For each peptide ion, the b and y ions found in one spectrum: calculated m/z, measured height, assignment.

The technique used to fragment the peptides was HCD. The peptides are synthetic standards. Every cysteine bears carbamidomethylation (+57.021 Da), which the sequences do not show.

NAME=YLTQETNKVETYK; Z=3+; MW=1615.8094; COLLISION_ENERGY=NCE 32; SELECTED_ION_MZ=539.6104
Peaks
147.113; I=16 "y1"
277.155; I=18 "b2"
310.176; I=9 "y2"
378.202; I=1 "b3"
411.224; I=11 "y3"
491.764; I=3 "y8(2+)"
540.266; I=13 "y4"
556.285; I=8 "y9(2+)"
620.314; I=14 "y10(2+)"
635.304; I=2 "b5"
639.335; I=10 "y5"
654.328; I=1 "b11(2+)"
670.838; I=100 "y11(2+)"
727.380; I=30 "y12(2+)"
767.430; I=4 "y6"
881.473; I=6 "y7"
982.520; I=14 "y8"
1111.563; I=21 "y9"
1239.622; I=2 "y10"

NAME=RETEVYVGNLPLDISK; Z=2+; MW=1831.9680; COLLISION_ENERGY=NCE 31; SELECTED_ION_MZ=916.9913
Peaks
147.113; I=28 "y1"
234.145; I=80 "y2"
286.151; I=5 "b2"
347.229; I=42 "y3"
387.199; I=3 "b3"
462.256; I=31 "y4"
467.735; I=4 "b8(2+)"
516.241; I=20 "b4"
524.757; I=7 "b9(2+)"
575.340; I=4 "y5"
581.299; I=23 "b10(2+)"
615.310; I=28 "b5"
672.393; I=83 "y6"
743.880; I=2 "b13(2+)"
778.373; I=39 "b6"
785.477; I=8 "y7"
800.422; I=2 "b14(2+)"
877.441; I=41 "b7"
934.463; I=20 "b8"
956.541; I=13 "y9"
1048.506; I=77 "b9"
1055.609; I=4 "y10"
1161.590; I=100 "b10"
1218.673; I=5 "y11"
1258.643; I=2 "b11"
1317.741; I=2 "y12"
1371.727; I=13 "b12"
1486.754; I=87 "b13"
1599.838; I=12 "b14"
1686.870; I=5 "b15"

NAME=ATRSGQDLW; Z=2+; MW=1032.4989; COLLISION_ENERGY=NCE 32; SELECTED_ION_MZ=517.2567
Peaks
173.092; I=7 "b2"
205.097; I=100 "y1"
301.156; I=5 "b6(2+)"
318.181; I=10 "y2"
329.193; I=15 "b3"
358.670; I=9 "b7(2+)"
416.225; I=4 "b4"
473.247; I=10 "b5"

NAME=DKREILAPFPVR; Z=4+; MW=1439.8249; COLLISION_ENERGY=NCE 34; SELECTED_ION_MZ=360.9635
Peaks
175.119; I=53 "y1"
186.124; I=16 "y3(2+)"
274.187; I=18 "y2"
308.184; I=2 "y5(2+)"
321.682; I=2 "b5(2+)"
343.703; I=9 "y6(2+)"
371.240; I=100 "y3"
378.224; I=6 "b6(2+)"
400.245; I=25 "y7(2+)"
413.743; I=25 "b7(2+)"
462.269; I=7 "b8(2+)"
518.309; I=3 "y4"
529.273; I=2 "b4"
615.361; I=1 "y5"
642.357; I=5 "b5"
686.398; I=2 "y6"
755.441; I=2 "b6"
799.482; I=1 "y7"
826.478; I=4 "b7"

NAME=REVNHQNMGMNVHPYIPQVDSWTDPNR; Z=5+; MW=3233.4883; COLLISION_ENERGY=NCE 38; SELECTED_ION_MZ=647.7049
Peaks
175.119; I=41 "y1"
382.694; I=12 "b6(2+)"
385.219; I=7 "b3"
386.215; I=100 "y3"
439.715; I=18 "b7(2+)"
499.262; I=9 "b4"
501.242; I=10 "y4"
505.235; I=5 "b8(2+)"
516.570; I=7 "b13(3+)"
533.746; I=7 "b9(2+)"
548.921; I=4 "b14(3+)"
602.289; I=30 "y5"
603.275; I=19 "b15(3+)"
636.321; I=14 "b5"
640.970; I=13 "b16(3+)"
656.288; I=27 "b11(2+)"
705.822; I=20 "b12(2+)"
774.351; I=15 "b13(2+)"
788.369; I=4 "y6"
875.401; I=11 "y7"
960.951; I=7 "b16(2+)"
990.428; I=6 "y8"

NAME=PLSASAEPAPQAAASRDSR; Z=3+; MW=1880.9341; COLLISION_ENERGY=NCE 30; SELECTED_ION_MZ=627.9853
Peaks
211.144; I=23 "b2"
262.151; I=24 "y2"
298.176; I=10 "b3"
369.213; I=11 "b4"
456.245; I=5 "b5"
529.771; I=8 "y10(2+)"
613.815; I=52 "y12(2+)"
656.325; I=6 "b7"
678.337; I=13 "y13(2+)"
713.855; I=20 "y14(2+)"
757.371; I=37 "y15(2+)"
792.890; I=25 "y16(2+)"
836.406; I=100 "y17(2+)"
892.948; I=15 "y18(2+)"

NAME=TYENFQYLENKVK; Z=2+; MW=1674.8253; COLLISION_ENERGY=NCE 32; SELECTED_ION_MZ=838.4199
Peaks
147.113; I=25 "y1"
246.181; I=21 "y2"
265.118; I=100 "b2"
374.276; I=12 "y3"
394.161; I=31 "b3"
488.319; I=28 "y4"
508.204; I=12 "b4"
617.362; I=37 "y5"
641.843; I=10 "y10(2+)"
655.272; I=17 "b5"
706.364; I=17 "y11(2+)"
730.446; I=54 "y6"
787.896; I=13 "y12(2+)"
893.509; I=82 "y7"
1021.568; I=50 "y8"
1168.636; I=45 "y9"
1282.679; I=54 "y10"
1411.722; I=38 "y11"